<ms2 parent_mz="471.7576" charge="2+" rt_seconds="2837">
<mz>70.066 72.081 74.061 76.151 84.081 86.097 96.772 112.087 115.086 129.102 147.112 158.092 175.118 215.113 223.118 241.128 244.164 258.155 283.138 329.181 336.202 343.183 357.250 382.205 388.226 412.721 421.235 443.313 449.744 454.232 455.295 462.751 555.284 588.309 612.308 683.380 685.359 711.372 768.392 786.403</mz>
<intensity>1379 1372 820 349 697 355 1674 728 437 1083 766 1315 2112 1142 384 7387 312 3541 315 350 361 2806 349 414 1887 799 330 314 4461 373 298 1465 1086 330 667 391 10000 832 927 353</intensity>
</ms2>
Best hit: TRPAEGVGR, confident
Elemental formula: C38H67N15O13
Cleavages seen: 7 of 8
Precursor neutral mass: 941.501 Da
Residues the ladder does not order: A4-E5
Marked peaks:
- 175.12: y1
- 388.23: y4
- 588.31: y6
- 685.36: y7
- 343.18: y7^2
- 421.24: y8^2
- 258.16: b2
- 555.28: b5
- 612.31: b6
- 711.37: b7
- 768.39: b8
- 158.09: y1-NH3
- 215.11: y2-NH3
- 412.72: y8-NH3^2
- 241.13: b2-NH3
- 74.06: a1
- 683.38: a7
- 462.75: p-H2O^2
- 70.07: imm. P
- 72.08: imm. V
- 112.09: imm. R-NH3

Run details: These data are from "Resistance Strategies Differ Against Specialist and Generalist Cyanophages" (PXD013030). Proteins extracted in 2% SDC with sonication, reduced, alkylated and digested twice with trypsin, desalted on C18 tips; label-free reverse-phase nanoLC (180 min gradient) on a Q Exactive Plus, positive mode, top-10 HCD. Cleavage enzyme: trypsin. Ion dissociation was performed by HCD.